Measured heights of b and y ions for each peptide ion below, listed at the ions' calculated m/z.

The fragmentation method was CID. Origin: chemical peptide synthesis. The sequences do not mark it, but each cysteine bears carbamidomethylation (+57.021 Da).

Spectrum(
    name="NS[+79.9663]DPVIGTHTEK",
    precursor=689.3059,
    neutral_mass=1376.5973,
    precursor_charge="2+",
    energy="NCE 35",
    ions=[(276.155, 4, "y2+"), (282.049, 6, "b2+"), (377.203, 3, "y3+"), (393.211, 1, "y7++"), (397.076, 12, "b3+"), (491.272, 24, "y9++"), (501.208, 4, "b9++"), (514.262, 12, "y4+"), (548.785, 24, "y10++"), (551.732, 1, "b10++"), (593.197, 15, "b5+"), (615.310, 13, "y5+"), (616.253, 1, "b11++"), (632.284, 100, "y11++"), (672.331, 88, "y6+"), (706.281, 3, "b6+"), (785.415, 28, "y7+"), (864.350, 2, "b8+"), (884.484, 4, "y8+"), (981.536, 57, "y9+"), (1001.409, 2, "b9+"), (1096.563, 4, "y10+"), (1102.456, 2, "b10+"), (1231.499, 3, "b11+")]
)

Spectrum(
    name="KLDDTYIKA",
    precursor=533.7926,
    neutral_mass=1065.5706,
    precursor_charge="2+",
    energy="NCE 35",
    ions=[(218.150, 17, "y2+"), (242.186, 7, "b2+"), (331.234, 4, "y3+"), (357.213, 6, "b3+"), (472.240, 18, "b4+"), (489.269, 4, "b8++"), (494.297, 2, "y4+"), (573.288, 2, "b5+"), (595.345, 18, "y5+"), (710.372, 9, "y6+"), (736.351, 14, "b6+"), (825.399, 23, "y7+"), (849.435, 100, "b7+"), (938.483, 29, "y8+"), (977.530, 2, "b8+")]
)

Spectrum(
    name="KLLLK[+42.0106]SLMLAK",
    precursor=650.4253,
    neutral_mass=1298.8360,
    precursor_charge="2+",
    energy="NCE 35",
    ions=[(218.150, 11, "y2+"), (242.186, 6, "b2+"), (319.734, 3, "b5++"), (331.234, 14, "y3+"), (331.699, 3, "y6++"), (355.270, 12, "b3+"), (416.752, 1, "y7++"), (419.792, 1, "b7++"), (462.274, 18, "y4+"), (468.354, 18, "b4+"), (473.294, 7, "y8++"), (485.312, 5, "b8++"), (529.836, 9, "y9++"), (541.854, 4, "b9++"), (575.359, 13, "y5+"), (577.372, 3, "b10++"), (586.378, 11, "y10++"), (638.460, 26, "b5+"), (662.391, 47, "y6+"), (725.492, 6, "b6+"), (832.496, 65, "y7+"), (838.576, 17, "b7+"), (945.580, 69, "y8+"), (969.617, 34, "b8+"), (1058.664, 100, "y9+"), (1082.701, 41, "b9+"), (1153.738, 44, "b10+"), (1171.748, 64, "y10+")]
)

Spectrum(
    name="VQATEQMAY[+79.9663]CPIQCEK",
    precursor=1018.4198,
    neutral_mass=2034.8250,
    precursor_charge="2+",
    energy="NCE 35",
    ions=[(299.171, 1, "b3+"), (400.219, 3, "b4+"), (436.186, 15, "y3+"), (529.262, 7, "b5+"), (564.245, 27, "y4+"), (624.743, 1, "y9++"), (657.320, 6, "b6+"), (677.329, 3, "y5+"), (754.293, 3, "y11++"), (774.381, 73, "y6+"), (788.361, 21, "b7+"), (818.814, 2, "y12++"), (859.398, 20, "b8+"), (869.338, 7, "y13++"), (904.856, 23, "y14++"), (934.412, 100, "y7+"), (968.886, 11, "y15++"), (1102.427, 46, "b9+"), (1177.442, 82, "y8+"), (1248.479, 86, "y9+"), (1262.458, 36, "b10+"), (1379.519, 51, "y10+"), (1472.595, 34, "b12+"), (1507.578, 7, "y11+"), (1600.654, 16, "b13+"), (1636.620, 9, "y12+"), (1737.668, 9, "y13+"), (1760.684, 4, "b14+"), (1808.705, 3, "y14+"), (1889.727, 4, "b15+")]
)

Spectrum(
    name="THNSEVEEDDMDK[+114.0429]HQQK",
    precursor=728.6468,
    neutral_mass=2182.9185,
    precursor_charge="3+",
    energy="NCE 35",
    ions=[(239.114, 14, "b2+"), (334.654, 2, "b6++"), (353.157, 4, "b3+"), (391.717, 8, "y5++"), (403.230, 3, "y3+"), (440.189, 2, "b4+"), (449.230, 3, "y6++"), (514.751, 13, "y7++"), (540.289, 7, "y4+"), (569.231, 5, "b5+"), (572.264, 16, "y8++"), (629.778, 5, "y9++"), (644.243, 1, "b11++"), (668.300, 6, "b6+"), (694.299, 4, "y10++"), (701.757, 11, "b12++"), (758.820, 3, "y11++"), (782.427, 4, "y5+"), (797.342, 3, "b7+"), (808.354, 8, "y12++"), (822.826, 2, "b13++"), (872.876, 4, "y13++"), (891.355, 4, "b14++"), (897.454, 2, "y6+"), (916.392, 29, "y14++"), (926.385, 3, "b8+"), (973.413, 100, "y15++"), (1019.414, 5, "b16++"), (1028.494, 3, "y7+"), (1041.412, 2, "b9+"), (1041.943, 1, "y16++"), (1143.521, 2, "y8+"), (1156.439, 5, "b10+"), (1258.548, 1, "y9+"), (1402.506, 4, "b12+")]
)

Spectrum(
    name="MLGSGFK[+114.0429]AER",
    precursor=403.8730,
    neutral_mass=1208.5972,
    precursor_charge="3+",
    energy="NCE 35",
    ions=[(175.119, 3, "y1+"), (245.132, 16, "b2+"), (304.162, 5, "y2+"), (309.172, 13, "y4++"), (375.199, 19, "y3+"), (382.706, 16, "y5++"), (389.185, 2, "b4+"), (411.217, 4, "y6++"), (446.207, 18, "b5+"), (454.733, 5, "y7++"), (483.244, 100, "y8++"), (518.250, 1, "b9++"), (539.786, 53, "y9++"), (593.275, 2, "b6+"), (617.337, 3, "y4+"), (764.405, 3, "y5+")]
)

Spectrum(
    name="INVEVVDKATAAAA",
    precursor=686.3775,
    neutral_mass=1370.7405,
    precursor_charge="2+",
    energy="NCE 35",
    ions=[(228.134, 1, "b2+"), (232.129, 1, "y3+"), (303.166, 2, "y4+"), (327.203, 2, "b3+"), (404.214, 1, "y5+"), (456.245, 7, "b4+"), (535.298, 2, "b10++"), (555.314, 15, "b5+"), (570.817, 21, "b11++"), (603.346, 2, "y7+"), (606.335, 84, "b12++"), (641.854, 100, "b13++"), (654.382, 18, "b6+"), (718.373, 5, "y8+"), (769.409, 4, "b7+"), (817.441, 8, "y9+"), (897.504, 2, "b8+"), (916.510, 3, "y10+"), (968.541, 5, "b9+"), (1045.552, 3, "y11+"), (1069.589, 10, "b10+"), (1140.626, 10, "b11+"), (1144.621, 3, "y12+"), (1211.663, 7, "b12+")]
)

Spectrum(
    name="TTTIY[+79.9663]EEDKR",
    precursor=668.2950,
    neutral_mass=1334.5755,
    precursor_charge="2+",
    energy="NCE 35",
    ions=[(303.214, 79, "y2+"), (304.150, 7, "b3+"), (417.234, 1, "b4+"), (418.241, 7, "y3+"), (460.181, 7, "y6++"), (547.283, 7, "y4+"), (567.247, 100, "y8++"), (617.771, 15, "y9++"), (660.264, 25, "b5+"), (676.326, 10, "y5+"), (789.307, 3, "b6+"), (918.349, 3, "b7+"), (919.356, 74, "y6+"), (1032.440, 22, "y7+"), (1033.376, 63, "b8+"), (1133.487, 23, "y8+"), (1161.471, 3, "b9+")]
)

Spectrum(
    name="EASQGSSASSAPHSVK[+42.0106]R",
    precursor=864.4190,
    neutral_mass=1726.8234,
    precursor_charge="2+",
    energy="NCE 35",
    ions=[(345.224, 8, "y2+"), (444.293, 4, "y3+"), (505.773, 1, "y9++"), (531.325, 18, "y4+"), (628.323, 2, "y12++"), (647.263, 2, "b7+"), (656.834, 8, "y13++"), (668.384, 3, "y5+"), (718.300, 3, "b8+"), (720.863, 6, "y14++"), (764.379, 19, "y15++"), (765.437, 100, "y6+"), (777.363, 1, "b16++"), (799.898, 10, "y16++"), (805.332, 3, "b9+"), (836.474, 19, "y7+"), (892.364, 1, "b10+"), (923.506, 17, "y8+"), (963.401, 8, "b11+"), (1010.538, 30, "y9+"), (1081.575, 13, "y10+"), (1168.607, 11, "y11+"), (1197.513, 10, "b13+"), (1255.639, 5, "y12+"), (1284.545, 3, "b14+"), (1312.660, 9, "y13+"), (1383.614, 3, "b15+"), (1553.719, 6, "b16+")]
)

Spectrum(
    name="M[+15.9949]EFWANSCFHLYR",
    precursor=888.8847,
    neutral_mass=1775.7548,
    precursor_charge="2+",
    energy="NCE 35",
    ions=[(277.085, 4, "b2+"), (338.182, 19, "y2+"), (424.154, 35, "b3+"), (451.266, 38, "y3+"), (491.732, 8, "y7++"), (548.753, 4, "y8++"), (584.272, 8, "y9++"), (588.325, 54, "y4+"), (610.233, 17, "b4+"), (663.755, 6, "b10++"), (677.311, 17, "y10++"), (681.270, 23, "b5+"), (720.297, 2, "b11++"), (735.394, 42, "y5+"), (750.846, 56, "y11++"), (795.313, 21, "b6+"), (801.829, 6, "b12++"), (815.367, 52, "y12++"), (895.424, 21, "y6+"), (982.456, 60, "y7+"), (1042.376, 8, "b8+"), (1096.499, 96, "y8+"), (1167.536, 100, "y9+"), (1189.444, 8, "b9+"), (1326.503, 31, "b10+"), (1353.616, 54, "y10+"), (1439.587, 33, "b11+"), (1500.684, 10, "y11+"), (1602.650, 15, "b12+"), (1629.727, 2, "y12+")]
)

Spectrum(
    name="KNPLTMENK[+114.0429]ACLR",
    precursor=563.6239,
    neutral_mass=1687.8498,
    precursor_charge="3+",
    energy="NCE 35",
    ions=[(175.119, 4, "y1+"), (224.620, 2, "y3++"), (227.145, 2, "b4++"), (243.145, 8, "b2+"), (260.139, 2, "y4++"), (288.203, 7, "y2+"), (340.198, 2, "b3+"), (343.189, 2, "b6++"), (381.208, 15, "y5++"), (407.710, 3, "b7++"), (438.229, 16, "y6++"), (448.234, 32, "y3+"), (453.282, 10, "b4+"), (464.731, 3, "b8++"), (502.751, 5, "y7++"), (519.271, 79, "y4+"), (554.330, 46, "b5+"), (568.271, 3, "y8++"), (585.800, 13, "b9++"), (618.795, 11, "y9++"), (621.319, 7, "b10++"), (675.337, 8, "y10++"), (685.370, 10, "b6+"), (701.334, 8, "b11++"), (723.863, 100, "y11++"), (757.876, 7, "b12++"), (761.409, 8, "y5+"), (780.885, 51, "y12++"), (814.413, 12, "b7+"), (875.452, 8, "y6+"), (928.456, 8, "b8+"), (1004.494, 2, "y7+")]
)

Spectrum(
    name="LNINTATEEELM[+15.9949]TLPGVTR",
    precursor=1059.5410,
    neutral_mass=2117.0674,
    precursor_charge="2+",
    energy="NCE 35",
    ions=[(432.257, 2, "y4+"), (529.309, 100, "y5+"), (556.309, 1, "b5+"), (627.346, 2, "b6+"), (642.393, 11, "y6+"), (728.394, 1, "b7+"), (743.441, 15, "y7+"), (857.436, 2, "b8+"), (890.476, 11, "y8+"), (945.977, 2, "y17++"), (986.479, 3, "b9+"), (1003.560, 10, "y9+"), (1115.521, 4, "b10+"), (1132.603, 6, "y10+"), (1228.606, 4, "b11+"), (1261.646, 9, "y11+"), (1375.641, 5, "b12+"), (1390.688, 5, "y12+"), (1476.689, 6, "b13+"), (1491.736, 10, "y13+"), (1562.773, 4, "y14+"), (1589.773, 30, "b14+"), (1663.821, 2, "y15+"), (1842.915, 3, "b17+")]
)

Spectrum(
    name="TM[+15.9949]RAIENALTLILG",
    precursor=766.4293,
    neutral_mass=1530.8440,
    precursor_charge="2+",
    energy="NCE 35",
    ions=[(516.339, 2, "y5+"), (559.287, 5, "b10++"), (615.829, 28, "b11++"), (629.423, 4, "y6+"), (642.388, 2, "y12++"), (672.371, 100, "b12++"), (700.460, 2, "y7+"), (715.905, 11, "y13++"), (718.355, 3, "b6+"), (728.913, 50, "b13++"), (903.435, 1, "b8+"), (1016.519, 3, "b9+"), (1117.567, 2, "b10+"), (1230.651, 4, "b11+")]
)

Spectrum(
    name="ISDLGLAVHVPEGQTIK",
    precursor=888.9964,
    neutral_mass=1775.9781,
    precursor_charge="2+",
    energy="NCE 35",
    ions=[(316.150, 2, "b3+"), (361.245, 2, "y3+"), (486.256, 6, "b5+"), (504.777, 2, "y9++"), (546.325, 8, "y5+"), (554.311, 4, "y10++"), (589.830, 2, "y11++"), (599.340, 3, "b6+"), (644.848, 2, "b13++"), (646.372, 4, "y12++"), (670.377, 9, "b7+"), (674.883, 8, "y13++"), (675.367, 2, "y6+"), (708.878, 1, "b14++"), (731.425, 31, "y14++"), (759.402, 5, "b15++"), (769.445, 13, "b8+"), (772.420, 100, "y7+"), (788.938, 10, "y15++"), (815.944, 3, "b16++"), (832.454, 5, "y16++"), (871.488, 45, "y8+"), (906.504, 25, "b9+"), (1005.573, 75, "b10+"), (1008.547, 66, "y9+"), (1102.625, 1, "b11+"), (1107.616, 30, "y10+"), (1178.653, 27, "y11+"), (1231.668, 8, "b12+"), (1291.737, 3, "y12+"), (1348.758, 5, "y13+"), (1416.748, 4, "b14+"), (1517.796, 2, "b15+"), (1630.880, 6, "b16+")]
)